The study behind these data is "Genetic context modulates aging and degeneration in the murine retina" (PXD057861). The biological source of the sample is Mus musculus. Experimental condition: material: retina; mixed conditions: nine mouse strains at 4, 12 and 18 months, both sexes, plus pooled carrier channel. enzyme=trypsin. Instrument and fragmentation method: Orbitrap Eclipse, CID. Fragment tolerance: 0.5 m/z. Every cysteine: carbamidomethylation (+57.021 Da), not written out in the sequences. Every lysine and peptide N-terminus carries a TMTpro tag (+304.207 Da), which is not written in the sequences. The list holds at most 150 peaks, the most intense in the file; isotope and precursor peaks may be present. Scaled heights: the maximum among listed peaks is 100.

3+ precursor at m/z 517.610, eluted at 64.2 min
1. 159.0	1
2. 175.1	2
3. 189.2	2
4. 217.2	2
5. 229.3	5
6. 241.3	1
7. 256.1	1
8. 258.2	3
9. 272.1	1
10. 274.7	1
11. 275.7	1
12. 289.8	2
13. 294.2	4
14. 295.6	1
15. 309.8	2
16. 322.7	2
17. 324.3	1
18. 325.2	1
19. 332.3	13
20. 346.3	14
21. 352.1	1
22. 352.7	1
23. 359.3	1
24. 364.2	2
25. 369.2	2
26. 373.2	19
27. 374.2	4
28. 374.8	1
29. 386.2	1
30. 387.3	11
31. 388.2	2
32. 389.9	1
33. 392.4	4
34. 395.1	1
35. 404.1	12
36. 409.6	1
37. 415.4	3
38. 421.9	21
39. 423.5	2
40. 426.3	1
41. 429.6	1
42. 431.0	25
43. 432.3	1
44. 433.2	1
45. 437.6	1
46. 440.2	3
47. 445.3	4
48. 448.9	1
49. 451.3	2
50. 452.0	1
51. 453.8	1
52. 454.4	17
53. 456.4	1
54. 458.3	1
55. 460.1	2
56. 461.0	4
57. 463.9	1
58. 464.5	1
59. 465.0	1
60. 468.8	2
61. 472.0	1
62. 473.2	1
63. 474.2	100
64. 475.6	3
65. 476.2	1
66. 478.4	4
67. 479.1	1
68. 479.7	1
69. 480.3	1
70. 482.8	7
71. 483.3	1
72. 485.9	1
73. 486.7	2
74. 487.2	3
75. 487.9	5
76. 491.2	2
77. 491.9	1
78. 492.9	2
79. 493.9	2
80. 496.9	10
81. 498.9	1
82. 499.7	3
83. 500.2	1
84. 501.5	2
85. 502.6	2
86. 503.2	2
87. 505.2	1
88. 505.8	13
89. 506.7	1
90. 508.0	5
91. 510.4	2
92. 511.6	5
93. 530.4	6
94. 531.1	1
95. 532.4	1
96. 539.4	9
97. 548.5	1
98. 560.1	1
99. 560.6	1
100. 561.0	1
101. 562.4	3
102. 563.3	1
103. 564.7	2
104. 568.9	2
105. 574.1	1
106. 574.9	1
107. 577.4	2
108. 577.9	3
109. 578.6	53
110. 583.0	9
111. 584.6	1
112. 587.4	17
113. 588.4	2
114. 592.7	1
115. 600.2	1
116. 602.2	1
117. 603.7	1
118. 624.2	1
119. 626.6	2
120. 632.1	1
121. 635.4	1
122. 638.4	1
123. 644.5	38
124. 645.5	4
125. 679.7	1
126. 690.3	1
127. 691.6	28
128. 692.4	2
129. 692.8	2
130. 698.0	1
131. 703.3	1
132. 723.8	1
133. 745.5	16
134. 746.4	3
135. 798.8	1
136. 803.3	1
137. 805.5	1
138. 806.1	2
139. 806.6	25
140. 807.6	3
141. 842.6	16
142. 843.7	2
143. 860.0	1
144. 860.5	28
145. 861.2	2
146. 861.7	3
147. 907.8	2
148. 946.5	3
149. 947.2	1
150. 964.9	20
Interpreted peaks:
- y5^2, 294.2
- b3^2, 346.3
- y7-H2O^2, 421.9
- y7^2, 431.0
- y4, 474.2
- b5^2, 482.8
- b6^2, 539.4
- b2, 562.4
- b2+i, 563.3
- y5, 587.4
- y5+i, 588.4
- b3, 691.6
- b3+i, 692.4
- y7-H2O, 842.6
- y7-H2O+i, 843.7
- y7, 860.5
Proposed sequence: EQEWSLAVER
How sure: 80%
Alternatives: something else (20%)
Measured neutral mass: 1549.808 Da